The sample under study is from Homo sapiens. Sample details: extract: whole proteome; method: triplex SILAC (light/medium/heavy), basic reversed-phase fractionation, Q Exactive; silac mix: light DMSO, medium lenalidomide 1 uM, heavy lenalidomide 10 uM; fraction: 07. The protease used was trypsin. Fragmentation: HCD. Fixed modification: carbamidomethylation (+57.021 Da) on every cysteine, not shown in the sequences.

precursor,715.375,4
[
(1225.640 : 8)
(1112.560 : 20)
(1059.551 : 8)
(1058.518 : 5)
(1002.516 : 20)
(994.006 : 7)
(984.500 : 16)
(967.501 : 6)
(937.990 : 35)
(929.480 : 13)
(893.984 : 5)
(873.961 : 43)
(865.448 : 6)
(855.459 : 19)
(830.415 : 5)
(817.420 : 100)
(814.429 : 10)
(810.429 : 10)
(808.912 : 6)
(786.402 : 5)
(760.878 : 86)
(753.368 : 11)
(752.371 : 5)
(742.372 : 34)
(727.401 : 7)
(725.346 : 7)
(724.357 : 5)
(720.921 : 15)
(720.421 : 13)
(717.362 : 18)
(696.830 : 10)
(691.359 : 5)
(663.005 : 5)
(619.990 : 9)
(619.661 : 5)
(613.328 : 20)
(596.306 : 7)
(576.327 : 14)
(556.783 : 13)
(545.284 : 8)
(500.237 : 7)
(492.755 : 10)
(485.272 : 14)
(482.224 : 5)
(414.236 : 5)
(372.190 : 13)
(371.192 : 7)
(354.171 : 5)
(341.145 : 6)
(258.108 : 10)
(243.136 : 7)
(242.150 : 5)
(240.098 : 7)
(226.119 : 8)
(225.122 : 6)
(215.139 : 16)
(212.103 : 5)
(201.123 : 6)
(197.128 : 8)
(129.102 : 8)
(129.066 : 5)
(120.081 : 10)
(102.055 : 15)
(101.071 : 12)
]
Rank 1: NKEIQELEQLLSSERQELDCLRK, probability 0.99
Modifications: only the fixed ones
Formula: C119H204N36O43S
Calculated monoisotopic mass: 2857.4604 Da
Explained intensity: 79%
Organism: Homo sapiens
Marked peaks: 576.327 y4+, 691.359 y5+, 717.362 y11++, 760.878 y12++, 817.420 y13++, 545.284 y13+++, 873.961 y14++, 937.990 y15++, 1002.516 y16++, 372.190 b3+, 485.272 b4+, 613.328 b5+, 742.372 b6+, 855.459 b7+, 984.500 b8+, 492.755 b8++, 1112.560 b9+, 556.783 b9++, 1225.640 b10+, 129.102 y1-H2O+, 752.371 y12-NH3++, 808.912 y13-NH3++, 865.448 y14-NH3++, 929.480 y15-NH3++, 994.006 y16-NH3++, 226.119 b2-NH3+, 596.306 b5-NH3+, 724.357 b6-H2O+, 725.346 b6-NH3+, 201.123 internal LS, 215.139 internal EI-CO, 225.122 internal EI-H2O, 240.098 internal QE-H2O, 242.150 internal IQ, 243.136 internal EI, 258.108 internal QE, 371.192 internal EIQ, 500.237 internal EIQE, 101.071 imm(Q), 102.055 imm(E)